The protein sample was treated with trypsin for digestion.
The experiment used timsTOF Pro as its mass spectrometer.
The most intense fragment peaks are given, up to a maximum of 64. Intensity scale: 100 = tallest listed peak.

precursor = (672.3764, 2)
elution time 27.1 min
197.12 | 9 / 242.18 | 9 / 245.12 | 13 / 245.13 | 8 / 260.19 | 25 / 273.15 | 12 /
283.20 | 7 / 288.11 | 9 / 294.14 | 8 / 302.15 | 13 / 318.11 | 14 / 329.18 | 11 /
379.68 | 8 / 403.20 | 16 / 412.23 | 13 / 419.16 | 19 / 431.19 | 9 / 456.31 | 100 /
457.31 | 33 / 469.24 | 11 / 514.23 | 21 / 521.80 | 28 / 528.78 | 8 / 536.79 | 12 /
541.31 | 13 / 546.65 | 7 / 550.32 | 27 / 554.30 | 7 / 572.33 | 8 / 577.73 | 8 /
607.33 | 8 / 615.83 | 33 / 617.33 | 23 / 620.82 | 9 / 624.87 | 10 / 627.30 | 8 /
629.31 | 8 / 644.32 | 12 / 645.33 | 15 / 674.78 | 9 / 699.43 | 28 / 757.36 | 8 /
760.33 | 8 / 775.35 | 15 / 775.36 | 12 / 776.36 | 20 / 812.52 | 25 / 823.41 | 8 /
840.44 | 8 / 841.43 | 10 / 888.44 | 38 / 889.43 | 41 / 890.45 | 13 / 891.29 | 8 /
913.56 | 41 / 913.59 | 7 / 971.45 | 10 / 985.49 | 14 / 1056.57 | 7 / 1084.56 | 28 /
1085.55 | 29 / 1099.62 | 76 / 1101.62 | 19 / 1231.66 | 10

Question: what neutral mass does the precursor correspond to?
Subtract 1.00728 from the m/z and multiply the result by 2: 1342.738 Da.

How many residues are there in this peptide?
Number of residues: 12.

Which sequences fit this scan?
* IMGETLKDPVIK [99%]

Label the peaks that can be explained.
242.18 (y2-H2O); 245.13 (b2); 260.19 (y2); 288.11 (internal GET); 302.15 (b3); 318.11 (internal MGE); 403.20 (a4); 431.19 (b4); 456.31 (y4); 514.23 (b5-H2O); 521.80 (y9^2+); 541.31 (y10-H2O^2+); 550.32 (y10^2+); 554.30 (y5-NH3); 607.33 (y11-NH3^2+); 615.83 (y11^2+); 617.33 (a6); 627.30 (b6-H2O); 645.33 (b6); 699.43 (y6); 812.52 (y7); 888.44 (b8); 913.56 (y8); 985.49 (b9); 1056.57 (a10); 1084.56 (b10); 1099.62 (y10)

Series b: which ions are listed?
b2, b3, b4, b6, b8, b9 and b10.

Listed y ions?
y2, y4, y6, y7, y8, y9, y10 and y11.